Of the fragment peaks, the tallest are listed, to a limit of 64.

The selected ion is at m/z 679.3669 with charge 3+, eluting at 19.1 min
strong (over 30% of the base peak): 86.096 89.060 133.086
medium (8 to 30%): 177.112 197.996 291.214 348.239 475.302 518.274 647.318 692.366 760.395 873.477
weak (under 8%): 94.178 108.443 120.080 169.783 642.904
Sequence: [+144.1021]-EIMEILQTELGESAGK[+144.1021] (90%)
PTMs: an iTRAQ 4-plex tag on the N-terminus and an iTRAQ 4-plex tag on K16 | Observed mass: 2035.079 Da | Order taken from the database: E1-M3, Q7-L10, G11-A14
Fragment ions:
86.096	immonium L/I
760.395	b5
348.239	y2
692.366	y6
291.214	y1
647.318	b4
873.477	b6
518.274	b3

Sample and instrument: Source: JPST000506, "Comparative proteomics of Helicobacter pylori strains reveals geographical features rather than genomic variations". Experimental condition: organism: Helicobacter pylori. The digesting enzyme was trypsin.